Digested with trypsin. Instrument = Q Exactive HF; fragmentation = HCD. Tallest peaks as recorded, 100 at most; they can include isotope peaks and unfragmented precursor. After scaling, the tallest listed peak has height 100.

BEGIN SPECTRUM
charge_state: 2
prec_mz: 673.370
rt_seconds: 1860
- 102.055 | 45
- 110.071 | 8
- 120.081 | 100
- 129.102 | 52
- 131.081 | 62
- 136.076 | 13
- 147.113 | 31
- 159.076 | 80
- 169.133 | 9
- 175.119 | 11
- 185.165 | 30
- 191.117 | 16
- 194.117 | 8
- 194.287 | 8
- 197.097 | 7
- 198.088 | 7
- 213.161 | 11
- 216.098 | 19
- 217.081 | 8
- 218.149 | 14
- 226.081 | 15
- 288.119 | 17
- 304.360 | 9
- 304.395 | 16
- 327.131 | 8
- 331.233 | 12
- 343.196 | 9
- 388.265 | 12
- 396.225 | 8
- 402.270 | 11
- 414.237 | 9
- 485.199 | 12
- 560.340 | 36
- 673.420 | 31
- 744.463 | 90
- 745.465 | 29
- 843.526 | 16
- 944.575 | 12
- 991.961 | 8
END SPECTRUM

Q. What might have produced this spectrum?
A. {"SAENTVALSAALAK": "99%"}

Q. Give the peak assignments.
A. 147.11 [y1]; 218.15 [y2]; 331.23 [y3]; 402.27 [y4]; 560.34 [y6]; 744.46 [y8]; 843.53 [y9]; 944.58 [y10]; 159.08 [b2]; 288.12 [b3]; 129.10 [y1-18]; 485.20 [b5-18]; 131.08 [a2]; 198.09 [internal-NT-18]; 216.10 [internal-NT]; 343.20 [internal-ALSA]; 102.06 [immonium E]; 745.47 [y8 M+1]